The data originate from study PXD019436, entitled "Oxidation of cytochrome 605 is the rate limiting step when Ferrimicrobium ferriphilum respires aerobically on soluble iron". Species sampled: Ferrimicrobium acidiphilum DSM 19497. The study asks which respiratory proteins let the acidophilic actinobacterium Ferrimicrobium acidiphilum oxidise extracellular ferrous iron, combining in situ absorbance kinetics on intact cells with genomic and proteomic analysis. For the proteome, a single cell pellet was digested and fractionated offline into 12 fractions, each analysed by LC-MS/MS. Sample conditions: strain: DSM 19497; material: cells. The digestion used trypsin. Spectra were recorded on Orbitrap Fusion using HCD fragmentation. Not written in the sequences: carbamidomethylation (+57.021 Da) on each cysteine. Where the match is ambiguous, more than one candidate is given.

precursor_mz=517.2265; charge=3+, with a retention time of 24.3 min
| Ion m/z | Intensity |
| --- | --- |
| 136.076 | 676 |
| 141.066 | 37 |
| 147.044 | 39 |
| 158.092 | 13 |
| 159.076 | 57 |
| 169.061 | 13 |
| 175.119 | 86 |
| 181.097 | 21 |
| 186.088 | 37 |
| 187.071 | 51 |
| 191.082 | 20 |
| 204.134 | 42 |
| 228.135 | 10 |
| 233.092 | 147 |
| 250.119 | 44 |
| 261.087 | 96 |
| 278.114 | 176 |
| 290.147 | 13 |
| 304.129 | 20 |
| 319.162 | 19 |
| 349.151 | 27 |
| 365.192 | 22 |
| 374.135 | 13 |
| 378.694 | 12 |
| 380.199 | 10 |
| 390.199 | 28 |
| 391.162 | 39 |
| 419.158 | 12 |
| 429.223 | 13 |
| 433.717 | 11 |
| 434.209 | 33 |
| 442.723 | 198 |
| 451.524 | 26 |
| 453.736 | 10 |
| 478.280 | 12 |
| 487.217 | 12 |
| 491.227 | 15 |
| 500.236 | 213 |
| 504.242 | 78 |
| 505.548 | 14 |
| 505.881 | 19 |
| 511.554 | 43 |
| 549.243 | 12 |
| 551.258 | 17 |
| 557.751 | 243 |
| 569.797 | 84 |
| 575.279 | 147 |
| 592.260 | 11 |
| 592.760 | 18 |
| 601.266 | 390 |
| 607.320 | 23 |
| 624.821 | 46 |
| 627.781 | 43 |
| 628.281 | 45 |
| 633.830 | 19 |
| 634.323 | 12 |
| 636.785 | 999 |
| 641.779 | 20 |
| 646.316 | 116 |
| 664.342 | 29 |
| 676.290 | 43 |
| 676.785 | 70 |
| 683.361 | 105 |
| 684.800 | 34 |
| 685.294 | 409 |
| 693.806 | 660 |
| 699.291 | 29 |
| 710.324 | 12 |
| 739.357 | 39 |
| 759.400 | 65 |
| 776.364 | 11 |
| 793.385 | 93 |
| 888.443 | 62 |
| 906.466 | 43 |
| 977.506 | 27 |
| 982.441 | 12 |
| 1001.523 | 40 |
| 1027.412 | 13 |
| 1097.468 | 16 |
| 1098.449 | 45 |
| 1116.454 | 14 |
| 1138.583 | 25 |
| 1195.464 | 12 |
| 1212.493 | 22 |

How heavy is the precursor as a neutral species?
By the relation M = (m/z − 1.00728) × 3, M is 1548.658 Da.

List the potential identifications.
YNASDDQYFRDR
Posterior probability: 0.99

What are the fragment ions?
636.79 is y10++; 136.08 is Y immonium; 693.81 is y11++; 685.29 is y11-NH3++; 601.27 is y9++; 557.75 is y8++; 500.24 is y7++; 442.72 is y6++; 278.11 is b2+; 261.09 is b2-NH3+; 175.12 is y1+; 159.08 is internal AS; 628.28 is y10-H2O++ isotope; 250.12 is a2+; 511.55 is prec-NH3+++; 627.78 is y10-H2O++; 739.36 is y5-NH3+; 186.09 is internal NA; 141.07 is internal AS-H2O; 684.80 is y11-H2O++; 434.21 is y6-NH3++; 349.15 is b3+; 1097.47 is y8-NH3+; 491.23 is y7-H2O++; 429.22 is y3-NH3+; 158.09 is y1-NH3+; 290.15 is y2+; 982.44 is y7-NH3+; 378.69 is y5++; 419.16 is b4-NH3+; 433.72 is y6-H2O++; 592.26 is y9-H2O++

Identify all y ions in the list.
y1, y2, y5, y6, y7, y8, y9, y10 and y11.